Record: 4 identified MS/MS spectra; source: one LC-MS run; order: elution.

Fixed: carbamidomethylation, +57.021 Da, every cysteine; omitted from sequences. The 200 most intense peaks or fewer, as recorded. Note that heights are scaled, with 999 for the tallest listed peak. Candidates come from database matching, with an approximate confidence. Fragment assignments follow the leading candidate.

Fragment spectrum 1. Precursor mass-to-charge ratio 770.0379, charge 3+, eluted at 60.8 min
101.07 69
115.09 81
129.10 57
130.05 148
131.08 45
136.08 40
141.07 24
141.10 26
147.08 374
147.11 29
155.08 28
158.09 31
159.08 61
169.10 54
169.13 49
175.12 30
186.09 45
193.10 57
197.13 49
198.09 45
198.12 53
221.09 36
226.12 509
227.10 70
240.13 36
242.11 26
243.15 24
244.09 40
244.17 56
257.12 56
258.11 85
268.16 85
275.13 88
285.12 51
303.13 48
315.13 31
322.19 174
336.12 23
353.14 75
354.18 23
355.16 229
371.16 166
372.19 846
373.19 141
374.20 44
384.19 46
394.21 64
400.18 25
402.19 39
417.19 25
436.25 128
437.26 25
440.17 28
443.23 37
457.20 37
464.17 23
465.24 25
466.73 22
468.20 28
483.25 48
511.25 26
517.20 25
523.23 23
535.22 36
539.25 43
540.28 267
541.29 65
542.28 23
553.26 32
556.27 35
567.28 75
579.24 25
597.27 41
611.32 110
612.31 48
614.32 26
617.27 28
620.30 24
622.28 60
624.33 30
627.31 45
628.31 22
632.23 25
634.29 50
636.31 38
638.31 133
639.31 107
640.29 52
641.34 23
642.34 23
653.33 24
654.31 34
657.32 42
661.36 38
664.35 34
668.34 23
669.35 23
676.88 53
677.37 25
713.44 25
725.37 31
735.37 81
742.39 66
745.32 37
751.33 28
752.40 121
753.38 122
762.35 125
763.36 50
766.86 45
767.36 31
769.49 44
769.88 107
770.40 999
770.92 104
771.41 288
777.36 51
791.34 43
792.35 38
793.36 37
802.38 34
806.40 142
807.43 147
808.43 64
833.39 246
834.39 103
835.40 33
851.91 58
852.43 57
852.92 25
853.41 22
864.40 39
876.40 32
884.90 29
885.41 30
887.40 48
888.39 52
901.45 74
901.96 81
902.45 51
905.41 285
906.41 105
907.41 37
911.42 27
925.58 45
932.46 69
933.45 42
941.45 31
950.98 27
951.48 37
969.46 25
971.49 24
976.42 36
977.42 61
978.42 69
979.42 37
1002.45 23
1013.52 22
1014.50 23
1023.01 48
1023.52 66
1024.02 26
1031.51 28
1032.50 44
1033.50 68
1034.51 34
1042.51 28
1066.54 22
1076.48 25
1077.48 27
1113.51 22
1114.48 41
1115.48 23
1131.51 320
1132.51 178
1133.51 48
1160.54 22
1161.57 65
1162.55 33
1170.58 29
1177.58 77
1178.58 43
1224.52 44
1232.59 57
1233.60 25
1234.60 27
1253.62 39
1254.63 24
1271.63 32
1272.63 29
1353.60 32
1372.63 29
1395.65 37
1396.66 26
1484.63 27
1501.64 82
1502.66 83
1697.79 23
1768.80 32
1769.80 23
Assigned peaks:
ion	m/z
y1 +Q	147.08
y2 +Q	275.13
y3 +P	372.19
y4 +A	443.23
y5 +P	540.28
y6 +A	611.32
y8 +PV	807.43
y10 +SE	1023.52
y12 +PG	1177.58
b2 +GY	221.09
b3 +D	336.12
b4 +Q	464.17
b5 +A	535.22
b7 +NK	777.36
b8 +Q	905.41
b9 +P	1002.45
b10 +E	1131.51
b13 +PGS	1372.63
b14 +E	1501.64
b14++	751.33
b16 +PV	1697.79
b17 +A	1768.80
b17++	884.90
b18++ +P	933.45
y1-NH3	130.05
y2-H2O	257.12
y2-NH3	258.11
y3-H2O	354.18
y3-NH3	355.16
y12-NH3	1160.54
b5-H2O	517.20
b6-NH3	632.23
b8-H2O	887.40
b8-NH3	888.39
b10-H2O	1113.51
b10-NH3	1114.48
b12-H2O++	634.29
b14-NH3	1484.63
b15-NH3++	791.34
b17-NH3++	876.40
a2	193.10
internal AP-CO	141.10
internal PG	155.08
internal AN-CO	158.09
internal AP	169.10
internal PV-CO	169.13
internal AN	186.09
internal PV	197.13
internal QP-CO	198.12
internal QP	226.12
internal APA	240.13
internal PGS	242.11
internal NK	243.15
internal DQ	244.09
internal PVA	268.16
internal DQA	315.13
internal EPGS	371.16
internal PAPQ	394.21
internal PVAPA	436.25
internal PGSEPV	567.28
Q immonium	101.07
Y immonium	136.08
y3 isotope	373.19
y3 2nd isotope	374.20
internal PVAPA isotope	437.26
y5 isotope	541.29
y8 isotope	808.43
b8 isotope	906.41
b8 2nd isotope	907.41
b10-NH3 isotope	1115.48
b10 isotope	1132.51
b10 2nd isotope	1133.51
y12 isotope	1178.58
b17 isotope	1769.80
Best hit: GYDQANKQPEPGSEPVAPAPQQ
Posterior probability: 90%
Close rivals: none

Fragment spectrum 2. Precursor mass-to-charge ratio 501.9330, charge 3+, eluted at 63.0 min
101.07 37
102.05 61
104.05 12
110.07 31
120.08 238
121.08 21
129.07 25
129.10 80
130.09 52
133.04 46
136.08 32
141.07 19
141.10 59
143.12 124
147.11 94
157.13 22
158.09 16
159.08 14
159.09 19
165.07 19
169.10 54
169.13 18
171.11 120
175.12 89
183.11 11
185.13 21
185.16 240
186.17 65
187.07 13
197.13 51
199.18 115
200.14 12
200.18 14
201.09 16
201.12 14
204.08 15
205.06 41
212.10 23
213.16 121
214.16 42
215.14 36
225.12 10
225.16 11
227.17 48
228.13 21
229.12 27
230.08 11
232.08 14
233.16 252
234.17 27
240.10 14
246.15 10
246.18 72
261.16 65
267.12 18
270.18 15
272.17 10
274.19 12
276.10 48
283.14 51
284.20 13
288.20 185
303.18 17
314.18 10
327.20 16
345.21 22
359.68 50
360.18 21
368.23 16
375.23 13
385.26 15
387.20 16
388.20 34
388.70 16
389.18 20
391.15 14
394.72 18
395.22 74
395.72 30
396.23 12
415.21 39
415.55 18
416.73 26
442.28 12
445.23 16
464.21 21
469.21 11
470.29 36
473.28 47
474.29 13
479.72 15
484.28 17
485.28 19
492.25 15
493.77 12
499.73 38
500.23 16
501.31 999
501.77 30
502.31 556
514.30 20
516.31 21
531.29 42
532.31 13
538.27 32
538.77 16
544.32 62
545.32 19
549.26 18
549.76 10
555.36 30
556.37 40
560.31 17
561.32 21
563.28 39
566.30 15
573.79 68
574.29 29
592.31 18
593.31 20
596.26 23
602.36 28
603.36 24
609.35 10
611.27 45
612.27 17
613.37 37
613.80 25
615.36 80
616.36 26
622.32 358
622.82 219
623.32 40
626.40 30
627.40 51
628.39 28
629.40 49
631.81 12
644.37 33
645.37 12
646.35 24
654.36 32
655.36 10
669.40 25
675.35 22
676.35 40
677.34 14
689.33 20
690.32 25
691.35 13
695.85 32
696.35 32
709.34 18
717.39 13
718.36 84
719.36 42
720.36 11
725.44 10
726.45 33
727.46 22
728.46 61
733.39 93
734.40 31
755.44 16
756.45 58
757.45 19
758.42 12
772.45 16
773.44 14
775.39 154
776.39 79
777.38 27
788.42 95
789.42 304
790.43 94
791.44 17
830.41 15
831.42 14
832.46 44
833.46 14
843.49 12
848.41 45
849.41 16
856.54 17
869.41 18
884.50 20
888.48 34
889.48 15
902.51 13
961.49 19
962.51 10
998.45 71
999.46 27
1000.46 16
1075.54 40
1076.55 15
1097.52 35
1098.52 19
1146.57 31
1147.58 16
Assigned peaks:
ion	m/z
y1 +K	147.11
y2 +V	246.18
y3 +E	375.23
y5 +RD	646.35
y7 +SD	848.41
y8 +L	961.49
y9 +N	1075.54
y9++	538.27
y10 +A	1146.57
y10++	573.79
y11++ +P	622.32
y11+++	415.21
y12++ +F	695.85
b2 +IF	261.16
y1-H2O	129.10
y1-NH3	130.09
y11-NH3++	613.80
a2	233.16
internal PAN	283.14
internal PANL	396.23
E immonium	102.05
F immonium	120.08
F immonium isotope	121.08
a2 isotope	234.17
y11+++ isotope	415.55
y9++ isotope	538.77
y10++ isotope	574.29
y11++ isotope	622.82
y11++ 2nd isotope	623.32
y12++ isotope	696.35
y7 isotope	849.41
Best hit: IFPANLSDRDEVK
Posterior probability: 99%
Close rivals: none
Probable second peptide in the scan: GLVGIAM(+15.99)PTK (2+), giving b2 171.11, b3 270.18, b4 327.20, y3 345.21, y4 492.25, y5 563.28, y7 733.39, y8 832.46

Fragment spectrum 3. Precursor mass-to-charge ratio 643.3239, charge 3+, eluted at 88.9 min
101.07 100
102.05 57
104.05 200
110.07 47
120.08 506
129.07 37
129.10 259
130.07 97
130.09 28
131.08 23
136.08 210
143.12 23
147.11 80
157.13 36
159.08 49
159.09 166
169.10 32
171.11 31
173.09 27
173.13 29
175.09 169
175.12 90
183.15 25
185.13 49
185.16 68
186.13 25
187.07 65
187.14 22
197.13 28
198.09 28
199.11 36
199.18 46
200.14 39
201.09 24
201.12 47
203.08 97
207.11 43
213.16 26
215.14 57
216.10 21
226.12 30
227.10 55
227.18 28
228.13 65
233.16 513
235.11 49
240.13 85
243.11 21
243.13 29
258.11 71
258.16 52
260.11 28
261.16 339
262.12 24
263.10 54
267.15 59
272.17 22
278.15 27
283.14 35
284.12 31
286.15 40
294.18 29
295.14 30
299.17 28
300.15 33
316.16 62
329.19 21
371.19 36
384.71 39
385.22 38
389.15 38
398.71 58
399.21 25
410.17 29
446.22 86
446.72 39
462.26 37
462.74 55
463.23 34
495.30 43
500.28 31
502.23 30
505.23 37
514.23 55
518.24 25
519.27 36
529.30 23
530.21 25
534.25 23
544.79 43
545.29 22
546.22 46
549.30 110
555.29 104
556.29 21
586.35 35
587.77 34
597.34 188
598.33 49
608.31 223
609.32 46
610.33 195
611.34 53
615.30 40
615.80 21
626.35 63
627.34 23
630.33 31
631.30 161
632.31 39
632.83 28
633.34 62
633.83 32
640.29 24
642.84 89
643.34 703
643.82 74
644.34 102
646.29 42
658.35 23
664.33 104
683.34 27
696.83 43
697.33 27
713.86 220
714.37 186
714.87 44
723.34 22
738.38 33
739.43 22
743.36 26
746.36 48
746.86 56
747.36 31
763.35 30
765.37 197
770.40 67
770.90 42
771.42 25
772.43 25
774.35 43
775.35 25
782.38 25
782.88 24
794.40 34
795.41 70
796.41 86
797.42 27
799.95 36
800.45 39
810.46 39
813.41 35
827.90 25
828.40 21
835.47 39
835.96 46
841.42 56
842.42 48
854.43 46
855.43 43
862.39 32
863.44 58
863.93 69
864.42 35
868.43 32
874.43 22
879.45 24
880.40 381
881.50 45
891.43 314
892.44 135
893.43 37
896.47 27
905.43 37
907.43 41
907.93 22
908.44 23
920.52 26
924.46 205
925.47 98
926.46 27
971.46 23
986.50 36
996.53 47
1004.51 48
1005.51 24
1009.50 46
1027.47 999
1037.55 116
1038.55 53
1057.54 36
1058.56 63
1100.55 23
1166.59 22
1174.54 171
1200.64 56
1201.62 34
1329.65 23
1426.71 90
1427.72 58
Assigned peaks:
ion	m/z
y1 +K	147.11
y5	626.35
y6 +I	739.43
y7 +A	810.46
y8 +A	881.50
y9 +D	996.53
y11 +GF	1200.64
y12 +E	1329.65
y13 +P	1426.71
y13++	713.86
y14++ +L	770.40
y16++ +GE	863.44
b2 +MA	203.08
b3 +G	260.11
b4 +E	389.15
b5 +L	502.23
b17++	891.43
y1-H2O	129.10
y1-NH3	130.09
y4-H2O++	261.16
y16-H2O++	854.43
a2	175.09
internal PEG	284.12
internal GEL	300.15
internal PEGFD	546.22
E immonium	102.05
M immonium	104.05
F immonium	120.08
Y immonium	136.08
y13++ isotope	714.37
y13++ 2nd isotope	714.87
y14++ isotope	770.90
y13 isotope	1427.72
Best hit: MAGELPEGFDAAISTYKK
Posterior probability: 99%
Close rivals: none
Probable second peptide in the scan: GRAPIDWQLPADPHGAQV (3+), giving b5 495.30, y6 608.31, b6 610.33, y7 723.34, b7 796.41, b8 924.46, y10 1004.51, b9 1037.55

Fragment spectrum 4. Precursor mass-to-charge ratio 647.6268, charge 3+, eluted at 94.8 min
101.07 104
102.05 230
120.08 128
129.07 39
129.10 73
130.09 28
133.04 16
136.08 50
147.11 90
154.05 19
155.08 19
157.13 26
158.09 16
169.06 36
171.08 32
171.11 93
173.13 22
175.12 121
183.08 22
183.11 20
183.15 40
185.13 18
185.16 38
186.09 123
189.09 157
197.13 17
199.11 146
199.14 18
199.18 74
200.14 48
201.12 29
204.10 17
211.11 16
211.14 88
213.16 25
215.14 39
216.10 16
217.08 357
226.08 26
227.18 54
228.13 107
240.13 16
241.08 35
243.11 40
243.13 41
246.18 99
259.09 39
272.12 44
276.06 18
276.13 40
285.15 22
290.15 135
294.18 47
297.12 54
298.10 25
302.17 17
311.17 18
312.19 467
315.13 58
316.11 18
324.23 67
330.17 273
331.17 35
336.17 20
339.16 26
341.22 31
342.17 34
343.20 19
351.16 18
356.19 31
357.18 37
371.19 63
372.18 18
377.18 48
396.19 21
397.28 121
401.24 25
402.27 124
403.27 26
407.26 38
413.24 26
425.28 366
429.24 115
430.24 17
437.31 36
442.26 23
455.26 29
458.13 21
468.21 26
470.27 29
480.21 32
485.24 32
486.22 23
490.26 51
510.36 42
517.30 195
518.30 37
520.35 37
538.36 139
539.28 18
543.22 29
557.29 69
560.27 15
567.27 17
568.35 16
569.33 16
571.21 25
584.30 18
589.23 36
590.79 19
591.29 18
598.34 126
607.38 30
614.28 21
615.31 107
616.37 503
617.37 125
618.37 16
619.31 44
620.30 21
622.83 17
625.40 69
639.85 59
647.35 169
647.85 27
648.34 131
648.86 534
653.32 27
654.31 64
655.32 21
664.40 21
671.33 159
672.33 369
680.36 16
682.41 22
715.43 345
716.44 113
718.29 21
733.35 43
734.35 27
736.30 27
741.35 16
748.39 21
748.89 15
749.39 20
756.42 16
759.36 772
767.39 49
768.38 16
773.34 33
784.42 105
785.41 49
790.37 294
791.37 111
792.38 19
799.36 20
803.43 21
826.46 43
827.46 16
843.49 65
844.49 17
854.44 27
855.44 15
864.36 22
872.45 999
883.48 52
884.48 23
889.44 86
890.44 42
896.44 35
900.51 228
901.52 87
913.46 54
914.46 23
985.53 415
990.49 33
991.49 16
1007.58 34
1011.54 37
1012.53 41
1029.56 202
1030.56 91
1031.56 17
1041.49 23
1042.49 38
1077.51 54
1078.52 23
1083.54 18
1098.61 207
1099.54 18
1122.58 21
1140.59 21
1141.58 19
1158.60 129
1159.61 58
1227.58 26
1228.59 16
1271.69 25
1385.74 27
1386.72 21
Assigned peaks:
ion	m/z
y1 +R	175.12
y2 +D	290.15
y3 +S	377.18
y4 +L	490.26
y5 +E	619.31
y6 +N	733.35
y7 +G	790.37
y8 +V	889.44
y9 +T	990.49
y10 +S	1077.51
b3 +EAD	316.11
b5 +CI	589.23
b6 +F	736.30
y1-NH3	158.09
y7-NH3	773.34
b2-H2O	183.08
b3-H2O	298.10
b4-H2O	458.13
b5-H2O	571.21
b6-H2O	718.29
a1	102.05
Q immonium	101.07
F immonium	120.08
C(cam) immonium	133.04
y6 isotope	734.35
y7 isotope	791.37
y7 2nd isotope	792.38
y8 isotope	890.44
y9 isotope	991.49
y10 isotope	1078.52
Best hit: EADCIFQSTVGNELSDR
Posterior probability: 90%
Close rivals: none
Probable second peptide in the scan: SEIVQNLEEGQVVDGVVK (3+), giving y1 147.11, b2 217.08, y2 246.18, b3 330.17, y4 402.27, b4 429.24, y5 517.30, b5 557.29, y6 616.37, b6 671.33, y7 715.43, b7 784.42, y8 843.49, y9 900.51, b8 913.46, y10 1029.56, y11 1158.60, b11 1227.58, y12 1271.69

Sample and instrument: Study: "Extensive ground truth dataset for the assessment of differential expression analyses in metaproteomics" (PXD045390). The enzyme used for digestion was trypsin. Fragmentation was carried out by HCD, with Orbitrap Exploris 480 as the instrument.